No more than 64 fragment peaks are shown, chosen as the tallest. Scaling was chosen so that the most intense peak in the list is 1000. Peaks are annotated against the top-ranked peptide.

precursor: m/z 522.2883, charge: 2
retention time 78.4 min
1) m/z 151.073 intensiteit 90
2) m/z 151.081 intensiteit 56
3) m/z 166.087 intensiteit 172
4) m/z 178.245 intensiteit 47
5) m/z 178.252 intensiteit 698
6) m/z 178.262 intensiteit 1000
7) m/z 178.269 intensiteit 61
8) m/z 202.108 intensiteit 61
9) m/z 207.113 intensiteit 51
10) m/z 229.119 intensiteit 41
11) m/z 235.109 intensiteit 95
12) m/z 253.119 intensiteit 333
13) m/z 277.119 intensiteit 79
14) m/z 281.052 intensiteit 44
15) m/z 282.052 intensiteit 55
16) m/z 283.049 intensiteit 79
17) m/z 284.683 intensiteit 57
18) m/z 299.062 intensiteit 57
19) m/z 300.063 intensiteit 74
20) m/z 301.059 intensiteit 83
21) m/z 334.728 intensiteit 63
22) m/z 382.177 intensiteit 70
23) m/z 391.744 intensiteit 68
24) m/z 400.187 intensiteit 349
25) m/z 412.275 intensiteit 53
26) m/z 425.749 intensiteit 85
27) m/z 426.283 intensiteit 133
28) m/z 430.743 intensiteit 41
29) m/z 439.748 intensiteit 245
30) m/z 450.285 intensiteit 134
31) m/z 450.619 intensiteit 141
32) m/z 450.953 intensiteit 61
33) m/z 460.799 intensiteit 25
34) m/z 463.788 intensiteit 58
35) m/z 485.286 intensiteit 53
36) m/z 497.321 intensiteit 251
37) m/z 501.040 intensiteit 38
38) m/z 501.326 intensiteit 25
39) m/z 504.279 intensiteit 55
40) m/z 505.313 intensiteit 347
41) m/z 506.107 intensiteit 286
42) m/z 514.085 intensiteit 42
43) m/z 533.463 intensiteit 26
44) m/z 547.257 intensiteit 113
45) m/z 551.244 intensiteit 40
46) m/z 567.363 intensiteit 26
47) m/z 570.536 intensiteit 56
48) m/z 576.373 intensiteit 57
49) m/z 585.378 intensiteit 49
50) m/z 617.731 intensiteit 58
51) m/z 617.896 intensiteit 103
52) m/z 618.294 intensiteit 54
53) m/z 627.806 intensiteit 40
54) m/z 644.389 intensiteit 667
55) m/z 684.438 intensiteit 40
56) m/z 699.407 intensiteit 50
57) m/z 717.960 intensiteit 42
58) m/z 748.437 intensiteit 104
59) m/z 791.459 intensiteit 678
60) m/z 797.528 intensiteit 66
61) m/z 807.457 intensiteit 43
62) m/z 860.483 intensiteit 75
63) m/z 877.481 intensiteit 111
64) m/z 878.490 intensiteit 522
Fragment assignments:
mz,ion
166.09,y1 +F
253.12,y2 +S
400.19,y3 +F
547.26,y4 +F
618.29,y5 +A
426.28,b4
497.32,b5 +A
644.39,b6 +F
791.46,b7 +F
878.49,b8 +S
439.75,b8^2
235.11,y2-18
382.18,y3-18
860.48,b8-18
430.74,b8-18^2
What it could be: {"GRIVAFFSF": "99%"}
Chemical formula: C52H74N12O11 | Calculated mass: 1042.5600 Da | Explained intensity: 43% | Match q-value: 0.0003 | Protein: Bcl-2-like protein 1 (BCL2L1, Q07817) | Residues: 138-146 | Neutral mass: 1042.562 Da | Order not shown by the fragments: G1-V4

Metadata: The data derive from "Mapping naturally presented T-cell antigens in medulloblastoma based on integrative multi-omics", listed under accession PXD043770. Source organism: Homo sapiens. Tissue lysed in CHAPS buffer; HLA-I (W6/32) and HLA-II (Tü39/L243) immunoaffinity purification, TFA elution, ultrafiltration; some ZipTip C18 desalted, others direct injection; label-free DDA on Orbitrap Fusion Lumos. Experimental condition: material: brain tumor tissue; clinical group: medulloblastoma; extract: HLA class I immunoprecipitation (W6/32). The samples were not digested with a protease. Mass spectrometer: Orbitrap Fusion Lumos. Fragmentation method: CID.